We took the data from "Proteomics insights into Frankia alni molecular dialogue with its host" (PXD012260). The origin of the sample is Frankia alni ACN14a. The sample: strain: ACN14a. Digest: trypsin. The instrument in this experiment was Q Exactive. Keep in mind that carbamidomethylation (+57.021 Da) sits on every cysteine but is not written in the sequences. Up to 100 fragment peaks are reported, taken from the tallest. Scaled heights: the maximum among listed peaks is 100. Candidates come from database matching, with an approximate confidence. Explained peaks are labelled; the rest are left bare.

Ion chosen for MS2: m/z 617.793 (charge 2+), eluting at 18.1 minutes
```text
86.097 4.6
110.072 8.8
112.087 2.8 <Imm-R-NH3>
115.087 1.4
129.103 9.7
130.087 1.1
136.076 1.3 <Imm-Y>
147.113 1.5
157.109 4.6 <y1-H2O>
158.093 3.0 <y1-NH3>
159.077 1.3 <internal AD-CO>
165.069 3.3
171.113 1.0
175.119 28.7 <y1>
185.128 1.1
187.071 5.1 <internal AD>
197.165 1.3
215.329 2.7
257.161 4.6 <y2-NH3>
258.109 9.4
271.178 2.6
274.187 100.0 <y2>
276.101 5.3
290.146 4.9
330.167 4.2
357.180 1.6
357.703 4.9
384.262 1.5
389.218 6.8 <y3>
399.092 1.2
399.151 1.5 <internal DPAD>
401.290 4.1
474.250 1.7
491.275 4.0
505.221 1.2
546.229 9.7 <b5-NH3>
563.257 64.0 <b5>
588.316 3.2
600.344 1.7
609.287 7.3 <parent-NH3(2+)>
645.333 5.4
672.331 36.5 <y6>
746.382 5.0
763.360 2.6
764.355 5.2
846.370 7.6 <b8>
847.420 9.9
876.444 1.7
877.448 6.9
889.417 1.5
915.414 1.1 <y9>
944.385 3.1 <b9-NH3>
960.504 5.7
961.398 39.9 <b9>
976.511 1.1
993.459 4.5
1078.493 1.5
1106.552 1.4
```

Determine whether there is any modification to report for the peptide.
Modifications to report: none.

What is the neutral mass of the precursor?
A neutral mass of 1233.571 Da follows from (m/z − 1.00728) × 2.

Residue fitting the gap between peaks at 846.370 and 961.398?
They sit 115.028 apart, and that matches aspartate (D) (residue mass 115.027).

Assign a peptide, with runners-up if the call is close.
RYGADPADDVR (0.99)

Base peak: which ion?
The annotation at m/z 274.187 is y2, which stands for the last 2 residues (VR), charge 1+.